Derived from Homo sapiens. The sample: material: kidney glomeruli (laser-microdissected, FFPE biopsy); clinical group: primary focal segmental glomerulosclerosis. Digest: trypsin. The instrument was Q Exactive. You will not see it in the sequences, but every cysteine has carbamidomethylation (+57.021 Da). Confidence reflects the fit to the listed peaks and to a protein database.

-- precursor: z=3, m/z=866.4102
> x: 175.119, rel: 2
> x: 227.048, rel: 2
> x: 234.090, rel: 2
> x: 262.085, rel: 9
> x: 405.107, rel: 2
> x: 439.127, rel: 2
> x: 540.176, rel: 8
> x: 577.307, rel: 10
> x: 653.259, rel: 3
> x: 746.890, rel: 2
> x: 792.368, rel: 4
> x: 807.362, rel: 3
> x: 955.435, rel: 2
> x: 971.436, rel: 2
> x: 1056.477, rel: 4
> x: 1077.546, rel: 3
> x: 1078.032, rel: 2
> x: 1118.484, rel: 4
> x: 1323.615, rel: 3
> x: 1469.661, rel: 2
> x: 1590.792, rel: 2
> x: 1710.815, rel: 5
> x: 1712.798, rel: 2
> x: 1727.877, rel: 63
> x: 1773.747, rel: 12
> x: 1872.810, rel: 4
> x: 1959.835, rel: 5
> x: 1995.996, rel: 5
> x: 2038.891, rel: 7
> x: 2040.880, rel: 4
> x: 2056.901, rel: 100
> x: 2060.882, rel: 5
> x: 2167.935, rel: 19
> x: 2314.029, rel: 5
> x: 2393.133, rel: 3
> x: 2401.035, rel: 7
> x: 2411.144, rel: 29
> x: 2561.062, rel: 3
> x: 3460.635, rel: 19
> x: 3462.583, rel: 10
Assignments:
746.890,y15^2
1077.546,y22^2
1995.996,y20
2393.133,y24-H2O
2411.144,y24
Candidates, best first:
1. DAPCSASSELSGPSTPLHTSSPVQGK (confidence 60%)